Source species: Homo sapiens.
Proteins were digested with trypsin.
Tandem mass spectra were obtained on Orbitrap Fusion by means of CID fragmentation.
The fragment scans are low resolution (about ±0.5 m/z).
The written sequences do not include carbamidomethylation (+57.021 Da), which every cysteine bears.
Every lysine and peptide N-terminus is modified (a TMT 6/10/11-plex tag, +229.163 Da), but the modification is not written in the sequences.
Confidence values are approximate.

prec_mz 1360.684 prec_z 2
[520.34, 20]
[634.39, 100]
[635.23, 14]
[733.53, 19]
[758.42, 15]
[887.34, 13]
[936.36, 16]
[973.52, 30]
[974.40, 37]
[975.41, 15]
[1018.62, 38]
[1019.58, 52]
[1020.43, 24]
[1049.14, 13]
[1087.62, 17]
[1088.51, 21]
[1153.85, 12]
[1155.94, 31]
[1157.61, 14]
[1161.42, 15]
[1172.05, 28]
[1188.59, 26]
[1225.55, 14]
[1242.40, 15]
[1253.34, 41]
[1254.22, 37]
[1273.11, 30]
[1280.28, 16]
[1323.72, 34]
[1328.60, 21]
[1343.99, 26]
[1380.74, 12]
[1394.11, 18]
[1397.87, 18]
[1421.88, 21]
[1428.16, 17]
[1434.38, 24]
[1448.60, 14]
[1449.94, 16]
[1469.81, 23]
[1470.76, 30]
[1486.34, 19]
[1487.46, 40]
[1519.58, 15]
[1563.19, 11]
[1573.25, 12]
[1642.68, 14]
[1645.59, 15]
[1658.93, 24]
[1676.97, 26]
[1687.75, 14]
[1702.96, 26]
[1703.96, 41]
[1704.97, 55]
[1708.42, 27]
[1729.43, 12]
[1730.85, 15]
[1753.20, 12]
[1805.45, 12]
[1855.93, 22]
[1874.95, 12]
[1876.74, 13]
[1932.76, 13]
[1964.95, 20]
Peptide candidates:
1. SMADVLGDGGNSSLTISEGPIVSER	high
Modified residues: only the fixed ones; Elemental formula: C110[13C]4H191N30[15N]O43S; Cleavages seen: 5 of 24; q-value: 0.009; From protein: Protein ELYS (AHCTF1, Q8WYP5); Location: 1452-1476; Species: Homo sapiens
Assignments: 973.52 [y9], 1702.96 [y17], 1874.95 [y19 +GD], 634.39 [b4], 733.53 [b5 +V], 1018.62 [b8 +LGD], 1730.85 [b16-NH3], 635.23 [b4+i]